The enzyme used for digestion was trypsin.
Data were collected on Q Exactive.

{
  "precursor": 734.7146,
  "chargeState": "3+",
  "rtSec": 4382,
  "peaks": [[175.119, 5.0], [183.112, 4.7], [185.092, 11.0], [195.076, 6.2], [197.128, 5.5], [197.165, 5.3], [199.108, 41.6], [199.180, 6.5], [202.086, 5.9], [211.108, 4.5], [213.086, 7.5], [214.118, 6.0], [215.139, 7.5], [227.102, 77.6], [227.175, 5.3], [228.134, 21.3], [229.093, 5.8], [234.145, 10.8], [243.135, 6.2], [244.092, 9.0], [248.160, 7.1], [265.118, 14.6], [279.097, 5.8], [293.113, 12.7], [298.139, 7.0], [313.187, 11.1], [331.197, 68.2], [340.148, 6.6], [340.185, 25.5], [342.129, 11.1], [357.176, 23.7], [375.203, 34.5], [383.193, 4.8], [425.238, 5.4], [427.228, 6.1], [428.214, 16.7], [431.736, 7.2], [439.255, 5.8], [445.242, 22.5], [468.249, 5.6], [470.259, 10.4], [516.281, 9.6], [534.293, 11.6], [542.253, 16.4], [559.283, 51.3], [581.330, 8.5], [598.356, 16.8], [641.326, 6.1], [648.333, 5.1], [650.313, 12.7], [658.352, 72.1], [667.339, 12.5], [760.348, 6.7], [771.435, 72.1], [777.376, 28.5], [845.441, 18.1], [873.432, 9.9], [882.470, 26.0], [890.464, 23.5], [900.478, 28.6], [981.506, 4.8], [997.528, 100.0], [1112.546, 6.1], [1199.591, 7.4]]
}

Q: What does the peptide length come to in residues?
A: 19 residues long.

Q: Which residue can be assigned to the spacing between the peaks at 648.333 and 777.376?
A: The residue mass of glutamate (E) is 129.043, which matches the gap of 129.043.

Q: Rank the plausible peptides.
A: YEKLNELLSDPEIVNNPSK, probability 99%

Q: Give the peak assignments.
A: 185.092 int(PS); 199.108 int(PE-CO); 199.180 int(LL-CO); 211.108 b3^2; 213.086 int(DP); 214.118 y4-H2O^2; 215.139 int(EL-CO); 227.102 int(PE); 227.175 int(LL); 228.134 int(LN); 229.093 int(NN); 234.145 y2; 243.135 int(EL); 244.092 int(NE); 265.118 a2; 293.113 b2; 313.187 y3-H2O; 331.197 y3; 340.185 int(PEI); 342.129 int(DPE); 357.176 int(LNE); 427.228 y4-H2O; 428.214 y4-NH3; 439.255 int(PEIV); 445.242 y4; 470.259 int(LNEL); 516.281 b4-H2O; 534.293 b4; 542.253 y5-NH3; 559.283 y5; 641.326 y6-NH3; 648.333 b5; 658.352 y6; 667.339 int(PEIVNN); 760.348 b6-NH3; 771.435 y7; 777.376 b6; 873.432 b7-NH3; 882.470 y8-H2O; 890.464 b7; 900.478 y8; 997.528 y9; 1199.591 y11

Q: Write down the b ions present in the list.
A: b2, b3, b4, b5, b6 and b7.

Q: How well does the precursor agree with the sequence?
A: A theoretical m/z of 734.7145 puts the error at +0.2 ppm.

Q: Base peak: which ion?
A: What appears at m/z 997.528 is y9, namely the last 9 residues (PEIVNNPSK), charge 1+.

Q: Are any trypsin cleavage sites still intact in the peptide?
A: missed=1; after K3.